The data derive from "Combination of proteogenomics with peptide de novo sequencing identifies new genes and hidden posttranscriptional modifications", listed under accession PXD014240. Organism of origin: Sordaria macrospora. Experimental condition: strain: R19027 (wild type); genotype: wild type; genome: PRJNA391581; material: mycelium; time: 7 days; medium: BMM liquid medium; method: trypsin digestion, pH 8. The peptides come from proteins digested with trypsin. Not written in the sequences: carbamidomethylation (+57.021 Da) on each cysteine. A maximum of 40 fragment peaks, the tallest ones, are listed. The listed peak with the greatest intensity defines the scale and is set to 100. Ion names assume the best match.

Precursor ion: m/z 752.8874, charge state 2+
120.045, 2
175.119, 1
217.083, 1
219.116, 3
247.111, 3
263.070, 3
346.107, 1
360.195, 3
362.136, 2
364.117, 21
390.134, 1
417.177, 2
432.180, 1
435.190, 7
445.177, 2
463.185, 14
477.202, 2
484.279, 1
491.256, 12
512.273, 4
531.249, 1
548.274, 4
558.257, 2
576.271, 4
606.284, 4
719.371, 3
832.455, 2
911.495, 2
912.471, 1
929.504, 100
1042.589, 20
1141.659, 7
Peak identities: 175.119 [y1+], 491.256 [y5+], 606.284 [y6+], 719.371 [y7+], 832.455 [y8+], 929.504 [y9+], 1042.589 [y10+], 1141.659 [y11+], 217.083 [b2+], 364.117 [b3+], 463.185 [b4+], 576.271 [b5+], 911.495 [y9-H2O+], 912.471 [y9-NH3+], 346.107 [b3-H2O+], 445.177 [b4-H2O+], 512.273 [b5-CH4SO+], 558.257 [b5-H2O+], 435.190 [a4+], 548.274 [a5+], 219.116 [internal M[+15.9949]V-CO], 247.111 [internal M[+15.9949]V], 263.070 [internal DM[+15.9949]], 360.195 [internal M[+15.9949]VL], 362.136 [internal DM[+15.9949]V]
Top candidate: TDM[+15.9949]VLPLLDGTSAR [very high, 99%]
Mods: oxidation on M3 | Theoretical neutral mass: 1503.7603 Da | Backbone bonds with an ion: 9 of 13 | Source protein: Importin N-terminal domain-containing protein (SMACR_03497, A0A8S8ZF36) | Protein's organism: Sordaria macrospora | Measured neutral mass: 1503.760 Da | Residues the ladder does not order: T1-D2, G10-A13